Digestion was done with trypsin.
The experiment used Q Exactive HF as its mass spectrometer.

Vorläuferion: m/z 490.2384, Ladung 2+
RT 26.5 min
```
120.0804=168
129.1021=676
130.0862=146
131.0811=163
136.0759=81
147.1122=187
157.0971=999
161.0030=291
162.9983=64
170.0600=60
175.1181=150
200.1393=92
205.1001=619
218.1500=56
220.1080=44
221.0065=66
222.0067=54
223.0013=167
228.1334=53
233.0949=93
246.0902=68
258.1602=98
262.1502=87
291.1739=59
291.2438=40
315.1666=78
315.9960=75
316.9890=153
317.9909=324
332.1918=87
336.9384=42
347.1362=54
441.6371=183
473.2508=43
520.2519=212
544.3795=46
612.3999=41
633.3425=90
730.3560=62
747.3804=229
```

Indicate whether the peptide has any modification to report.
The answer is no.

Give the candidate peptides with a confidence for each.
TMNLGMNAK
Estimated confidence: 99%
Also possible: none found

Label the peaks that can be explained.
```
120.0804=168 unknown
129.1021=676 y1-H2O
130.0862=146 y1-NH3
131.0811=163 unknown
136.0759=81 unknown
147.1122=187 y1
157.0971=999 unknown
161.0030=291 unknown
162.9983=64 unknown
170.0600=60 unknown
175.1181=150 unknown
200.1393=92 y2-H2O
205.1001=619 a2
218.1500=56 y2
220.1080=44 unknown
221.0065=66 unknown
222.0067=54 unknown
223.0013=167 unknown
228.1334=53 unknown
233.0949=93 b2
246.0902=68 unknown
258.1602=98 unknown
262.1502=87 unknown
291.1739=59 unknown
291.2438=40 unknown
315.1666=78 y3-NH3
315.9960=75 unknown
316.9890=153 unknown
317.9909=324 unknown
332.1918=87 y3
336.9384=42 unknown
347.1362=54 b3
441.6371=183 unknown
473.2508=43 unknown
520.2519=212 y5
544.3795=46 unknown
612.3999=41 unknown
633.3425=90 y6
730.3560=62 y7-NH3
747.3804=229 y7
```

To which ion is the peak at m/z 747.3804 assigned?
m/z 747.3804 = y7; the last 7 residues (NLGMNAK), charge 1+.

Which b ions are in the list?
b2 and b3.

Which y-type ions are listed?
y1, y2, y3, y5, y6 and y7.

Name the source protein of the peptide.
Uncharacterized protein MAL13P1.336 (MAL13P1.336, Q8ID39), residues 71 to 79.